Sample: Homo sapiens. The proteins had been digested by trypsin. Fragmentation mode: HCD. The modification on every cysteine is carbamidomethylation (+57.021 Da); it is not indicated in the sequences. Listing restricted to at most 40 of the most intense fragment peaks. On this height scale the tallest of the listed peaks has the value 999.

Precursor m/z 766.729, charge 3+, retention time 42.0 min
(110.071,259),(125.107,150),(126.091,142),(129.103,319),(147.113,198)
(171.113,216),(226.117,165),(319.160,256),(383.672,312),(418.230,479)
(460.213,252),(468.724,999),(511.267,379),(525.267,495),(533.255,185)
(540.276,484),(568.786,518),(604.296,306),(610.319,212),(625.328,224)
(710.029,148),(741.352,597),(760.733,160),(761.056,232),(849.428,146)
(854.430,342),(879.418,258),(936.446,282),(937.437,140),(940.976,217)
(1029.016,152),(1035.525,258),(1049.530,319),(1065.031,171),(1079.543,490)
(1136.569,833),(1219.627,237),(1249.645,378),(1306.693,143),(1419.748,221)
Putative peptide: (ac)-KAEEEHLGILGPQLHADVGDK, probability 99%
PTMs: acetylation on the N-terminus
Share of listed intensity explained: 88%
Bonds covered: 15 of 20
Source protein: Ceruloplasmin (CP, P00450)
Residues: 799-819
Stretches of unproven order: E3-H6, P12-Q13, G19-D20
Annotation: 110.071 [H immonium] | 129.103 [y1-H2O] | 147.113 [y1] | 171.113 [b1] | 226.117 [PQ internal] | 319.160 [y3] | 383.672 [b6²⁺] | 418.230 [y4] | 460.213 [b8-NH3²⁺] | 468.724 [b8²⁺] | 525.267 [b9²⁺] | 533.255 [y5] | 540.276 [y10²⁺] | 568.786 [y11²⁺] | 604.296 [y6] | 610.319 [b11²⁺] | 625.328 [y12²⁺] | 710.029 [y20³⁺] | 741.352 [y7] | 760.733 [precursor-H2O³⁺] | 761.056 [precursor-NH3³⁺] | 854.430 [y8] | 879.418 [b7] | 936.446 [b8] | 940.976 [b17²⁺] | 1029.016 [y19²⁺] | 1049.530 [b9] | 1079.543 [y10] | 1136.569 [y11] | 1219.627 [b11] | 1249.645 [y12] | 1419.748 [y14]